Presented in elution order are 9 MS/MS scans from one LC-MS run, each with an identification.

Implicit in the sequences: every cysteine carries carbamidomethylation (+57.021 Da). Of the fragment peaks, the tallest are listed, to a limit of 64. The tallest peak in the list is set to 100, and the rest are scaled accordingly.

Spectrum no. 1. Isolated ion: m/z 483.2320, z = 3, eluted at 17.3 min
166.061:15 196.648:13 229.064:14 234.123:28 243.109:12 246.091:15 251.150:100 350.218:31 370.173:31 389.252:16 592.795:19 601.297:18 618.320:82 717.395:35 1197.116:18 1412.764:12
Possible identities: {"MNQEDLVNDNKK": "90%"}
Fragment matches: y3 = 389.252; y5 = 618.320; y6 = 717.395; b2 = 246.091; y5-17 = 601.297; y10-18^2 = 592.795; b2-17 = 229.064; NQ internal = 243.109

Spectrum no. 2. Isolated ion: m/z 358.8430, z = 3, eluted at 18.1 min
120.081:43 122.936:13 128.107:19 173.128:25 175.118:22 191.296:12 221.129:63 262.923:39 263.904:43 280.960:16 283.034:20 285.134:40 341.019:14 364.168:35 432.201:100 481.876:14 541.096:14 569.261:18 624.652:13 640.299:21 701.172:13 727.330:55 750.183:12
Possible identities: {"VTFSAHPCR": "99%"}
Fragment matches: y1 = 175.118; y3 = 432.201; y4 = 569.261; y4^2 = 285.134; y5 = 640.299; y6 = 727.330; y6^2 = 364.168; a2 = 173.128; imm. F = 120.081

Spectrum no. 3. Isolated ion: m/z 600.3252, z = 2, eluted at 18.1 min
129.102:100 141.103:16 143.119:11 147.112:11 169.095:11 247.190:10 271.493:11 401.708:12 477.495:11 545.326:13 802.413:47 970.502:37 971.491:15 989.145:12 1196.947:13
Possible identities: {"KTPAPCPLSTK": "90%"}
Fragment matches: y1 = 147.112; y5 = 545.326; y7 = 802.413; y7^2 = 401.708; y9 = 970.502; y1-18 = 129.102

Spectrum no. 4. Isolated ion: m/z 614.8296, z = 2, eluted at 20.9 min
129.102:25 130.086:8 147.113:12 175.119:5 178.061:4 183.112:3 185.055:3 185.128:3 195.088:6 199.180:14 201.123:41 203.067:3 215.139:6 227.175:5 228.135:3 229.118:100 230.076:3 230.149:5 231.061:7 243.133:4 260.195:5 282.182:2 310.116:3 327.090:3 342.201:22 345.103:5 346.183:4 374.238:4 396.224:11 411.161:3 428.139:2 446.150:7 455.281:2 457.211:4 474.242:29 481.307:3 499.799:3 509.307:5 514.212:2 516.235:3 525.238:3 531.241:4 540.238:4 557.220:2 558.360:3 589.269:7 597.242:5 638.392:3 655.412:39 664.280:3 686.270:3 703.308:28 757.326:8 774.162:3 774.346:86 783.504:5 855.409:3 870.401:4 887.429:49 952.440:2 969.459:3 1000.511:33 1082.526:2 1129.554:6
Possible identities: {"DDNTKPALNIK": "99%"}
Fragment matches: y1 = 147.113; y2 = 260.195; y3 = 374.238; y5 = 558.360; y6 = 655.412; y7 = 783.504; y9^2 = 499.799; b2 = 231.061; b3 = 345.103; b4 = 446.150; b8 = 855.409; b9 = 969.459; y1-18 = 129.102; y1-17 = 130.086; y6-17 = 638.392; b3-18 = 327.090; b4-18 = 428.139; b5-17 = 557.220; b9-17 = 952.440; a2 = 203.067
Further peaks fit a co-eluting peptide: VEIIANDQGNR (2+, m/z 614.81): y1 = 175.119; b2 = 229.118; b3 = 342.201; y3 = 346.183; b4 = 455.281; y4 = 474.242; y5 = 589.269; y6 = 703.308; y7 = 774.346; y8 = 887.429; y9 = 1000.511; y10 = 1129.554

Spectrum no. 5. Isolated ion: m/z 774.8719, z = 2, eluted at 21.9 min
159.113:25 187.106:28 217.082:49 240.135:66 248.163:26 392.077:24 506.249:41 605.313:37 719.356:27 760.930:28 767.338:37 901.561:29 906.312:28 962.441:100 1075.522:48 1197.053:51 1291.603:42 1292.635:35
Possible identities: {"ASVSEINENVEETK": "99%"}
Fragment matches: y2 = 248.163; y4 = 506.249; y5 = 605.313; y6 = 719.356; y8 = 962.441; y9 = 1075.522; y11 = 1291.603; b3-18 = 240.135; SV-28 internal = 159.113; SV internal = 187.106; SE internal = 217.082

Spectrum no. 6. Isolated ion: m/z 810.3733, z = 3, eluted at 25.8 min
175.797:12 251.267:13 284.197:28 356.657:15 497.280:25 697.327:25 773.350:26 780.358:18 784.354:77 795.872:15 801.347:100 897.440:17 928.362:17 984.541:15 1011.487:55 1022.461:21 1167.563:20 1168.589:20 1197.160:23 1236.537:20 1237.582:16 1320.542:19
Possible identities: {"REDNNTAPYNSGVNLSSSSNFR": "90%"}
Fragment matches: y6 = 697.327; y7 = 784.354; y8 = 897.440; y9 = 1011.487; y11 = 1167.563; b7 = 801.347; y12-17 = 1237.582; b6-18^2 = 356.657; a7 = 773.350

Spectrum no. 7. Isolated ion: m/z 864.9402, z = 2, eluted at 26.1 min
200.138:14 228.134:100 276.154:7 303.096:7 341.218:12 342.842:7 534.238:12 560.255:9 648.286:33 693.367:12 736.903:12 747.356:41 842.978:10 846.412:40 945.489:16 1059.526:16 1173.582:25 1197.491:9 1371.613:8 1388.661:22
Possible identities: {"LNISQNNVVVNEEEK": "99%"}
Fragment matches: y2 = 276.154; y4 = 534.238; y5 = 648.286; y6 = 747.356; y7 = 846.412; y8 = 945.489; y9 = 1059.526; y10 = 1173.582; y12 = 1388.661; b2 = 228.134; b3 = 341.218; y12-17 = 1371.613; a2 = 200.138

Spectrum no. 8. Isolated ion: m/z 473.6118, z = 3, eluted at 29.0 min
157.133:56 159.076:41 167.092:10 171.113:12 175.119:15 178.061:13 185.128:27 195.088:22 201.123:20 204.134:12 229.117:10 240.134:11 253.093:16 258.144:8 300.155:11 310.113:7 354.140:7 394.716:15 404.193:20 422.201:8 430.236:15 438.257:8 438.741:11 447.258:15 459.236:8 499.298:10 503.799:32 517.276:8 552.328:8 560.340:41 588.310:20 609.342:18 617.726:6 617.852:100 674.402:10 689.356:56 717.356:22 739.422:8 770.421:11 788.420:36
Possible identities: {"ALDILHTRPLNR": "99%"}
Fragment matches: y1 = 175.119; y4 = 499.298; y7^2 = 447.258; y8^2 = 503.799; y9^2 = 560.340; y10^2 = 617.852; y11^2 = 674.402; b2 = 185.128; b3 = 300.155; y6-17 = 739.422; y7-17^2 = 438.741; y10-17^2 = 609.342; a2 = 157.133; LD-28 internal = 201.123; LD internal = 229.117

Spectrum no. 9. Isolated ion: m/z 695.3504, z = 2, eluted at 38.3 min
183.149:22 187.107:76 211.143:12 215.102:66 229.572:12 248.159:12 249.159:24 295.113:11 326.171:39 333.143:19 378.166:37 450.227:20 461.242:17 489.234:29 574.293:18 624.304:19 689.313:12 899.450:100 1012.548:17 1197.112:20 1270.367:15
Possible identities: {"DVYLPIDYYTK": "99%"}
Fragment matches: y2 = 248.159; y4 = 574.293; y5 = 689.313; y7 = 899.450; y7^2 = 450.227; y8 = 1012.548; b2 = 215.102; b3 = 378.166; a2 = 187.107; LP-28 internal = 183.149; LP internal = 211.143; PID internal = 326.171; PIDY internal = 489.234

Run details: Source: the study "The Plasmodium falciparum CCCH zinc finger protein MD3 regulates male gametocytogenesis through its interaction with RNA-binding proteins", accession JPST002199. The study asks how the CCCH zinc finger protein MD3 controls male gametocyte development in Plasmodium falciparum. Proximity labelling (BioID) of MD3 in gametocytes, followed by mass spectrometry of the biotinylated proteins, was used to map its interaction network. Recorded for this sample: organism: Plasmodium falciparum. The peptides come from proteins digested with trypsin. The method of fragmentation was HCD.